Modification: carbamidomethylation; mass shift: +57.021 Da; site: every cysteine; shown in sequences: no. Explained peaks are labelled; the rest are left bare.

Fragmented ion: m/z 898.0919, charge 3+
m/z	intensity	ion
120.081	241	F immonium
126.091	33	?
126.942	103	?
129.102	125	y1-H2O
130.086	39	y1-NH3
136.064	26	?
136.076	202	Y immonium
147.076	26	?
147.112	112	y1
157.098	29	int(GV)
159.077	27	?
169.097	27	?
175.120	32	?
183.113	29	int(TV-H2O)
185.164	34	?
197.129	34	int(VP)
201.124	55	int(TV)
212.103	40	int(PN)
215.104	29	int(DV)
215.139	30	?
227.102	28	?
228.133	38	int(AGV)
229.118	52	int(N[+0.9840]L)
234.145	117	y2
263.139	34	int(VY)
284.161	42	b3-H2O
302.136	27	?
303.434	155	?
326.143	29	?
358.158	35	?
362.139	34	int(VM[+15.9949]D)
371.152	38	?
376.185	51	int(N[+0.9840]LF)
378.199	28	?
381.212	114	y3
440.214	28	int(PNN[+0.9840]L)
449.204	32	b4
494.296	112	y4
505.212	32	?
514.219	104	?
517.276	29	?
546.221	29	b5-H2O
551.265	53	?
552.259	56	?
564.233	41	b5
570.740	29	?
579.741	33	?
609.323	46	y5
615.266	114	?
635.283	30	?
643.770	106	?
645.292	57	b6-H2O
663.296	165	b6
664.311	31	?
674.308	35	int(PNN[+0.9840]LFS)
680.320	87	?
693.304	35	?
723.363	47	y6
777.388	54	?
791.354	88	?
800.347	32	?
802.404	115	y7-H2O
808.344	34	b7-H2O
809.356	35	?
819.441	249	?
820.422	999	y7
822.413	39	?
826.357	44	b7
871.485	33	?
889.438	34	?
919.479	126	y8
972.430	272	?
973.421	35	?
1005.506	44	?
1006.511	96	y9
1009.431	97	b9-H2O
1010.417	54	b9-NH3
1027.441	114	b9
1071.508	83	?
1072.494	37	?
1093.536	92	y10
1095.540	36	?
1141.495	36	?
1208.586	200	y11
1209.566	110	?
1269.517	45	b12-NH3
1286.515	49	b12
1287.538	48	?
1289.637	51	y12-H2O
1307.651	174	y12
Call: TTVM[+15.9949]DVYNSMAGVVDSSVPNN[+0.9840]LFSK
Confidence in the match: very likely
Lower-ranked matches: TTVM[+15.9949]DVYNSMAGVVDSSVPN[+0.9840]NLFSK [long shot]
Formula: C115H182N28O42S2; Error: +4.9 ppm; Backbone bonds with an ion: 18 of 24; Residues the ladder does not order: T1-M4, N8-S9, M10-G12

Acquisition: The protease here was trypsin. Acquired with HCD fragmentation.